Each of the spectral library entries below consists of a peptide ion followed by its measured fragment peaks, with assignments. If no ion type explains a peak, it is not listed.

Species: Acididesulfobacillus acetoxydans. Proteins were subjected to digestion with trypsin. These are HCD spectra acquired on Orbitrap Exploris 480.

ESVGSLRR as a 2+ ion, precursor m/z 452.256
- 102.0553	70 a(1)
- 112.0875	87 Imm-R-NH3
- 158.0927	16 y(1)-NH3
- 159.1137	40 internal SV-CO
- 175.1199	298 y(1)
- 187.1085	29 internal SV
- 189.0872	77 a(2)
- 199.0722	135 b(2)-H2O
- 217.0831	139 b(2)
- 294.6841	44 y(5)++
- 298.1419	65 b(3)-H2O
- 314.1949	26 y(2)-NH3
- 331.2237	17 y(2)
- 335.7036	58 y(6)-NH3++
- 344.2177	154 y(6)++
- 355.1609	24 b(4)-H2O
- 378.7284	16 y(7)-H2O++
- 387.7343	504 y(7)++
- 414.2491	20 internal GSLR
- 427.2797	47 y(3)-NH3
- 442.1910	12 b(5)-H2O
- 443.2511	999 prec-H2O++
- 514.3106	93 y(4)-NH3
- 531.3358	46 y(4)
- 570.3517	26 y(5)-H2O
- 571.3339	512 y(5)-NH3
- 588.3608	179 y(5)
- 670.4032	128 y(6)-NH3
- 687.4276	67 y(6)
- 711.3822	24 b(7)-H2O
- 729.3928	154 b(7)
- 757.4344	66 y(7)-NH3
- 774.4559	29 y(7)
Match confidence: confident, 99%

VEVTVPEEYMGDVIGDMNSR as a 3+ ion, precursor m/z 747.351
- 102.0558	77 Imm-E
- 104.0535	111 Imm-M
- 136.0764	207 Imm-Y
- 175.1200	81 y(1)
- 199.1083	62 internal PE-CO
- 201.1240	145 a(2)
- 227.1025	110 internal PE
- 229.1193	296 b(2)
- 328.1897	115 b(3)
- 356.1473	161 internal PEE
- 376.1941	43 y(3)
- 411.2267	344 b(4)-H2O
- 429.2379	164 b(4)
- 507.2380	218 y(4)
- 510.2954	235 b(5)-H2O
- 519.2111	161 internal PEEY
- 528.3061	95 b(5)
- 622.2620	155 y(5)
- 650.2500	46 internal PEEYM
- 679.2860	999 y(6)
- 792.3698	603 y(7)
- 856.8757	82 y(15)++
- 883.4576	69 b(8)
- 891.4437	126 y(8)
- 1006.4757	98 y(9)
- 1063.4949	291 y(10)
- 1194.5425	114 y(11)
- 1357.5934	55 y(12)
Match confidence: confident, 99%

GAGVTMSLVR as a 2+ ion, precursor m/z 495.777
- 101.0714	139 a(2)
- 104.0539	46 Imm-M
- 129.0668	98 b(2)
- 129.1030	405 internal GV-CO
- 129.1148	28 Imm-R
- 157.0972	23 internal GV
- 175.1199	87 y(1)
- 183.1142	25 internal VT-H2O
- 186.0888	160 b(3)
- 201.1252	40 internal VT
- 240.1368	42 internal GVT-H2O
- 257.1627	213 y(2)-NH3
- 258.1453	26 internal GVT
- 274.1894	124 y(2)
- 285.1592	24 b(4)
- 422.7426	34 y(8)-H2O++
- 474.3055	164 y(4)
- 486.7701	81 prec-H2O++
- 605.3474	255 y(5)
- 706.3954	999 y(6)
- 717.3738	75 b(8)
- 805.4760	41 y(7)
- 862.4831	192 y(8)
Match confidence: confident, 99%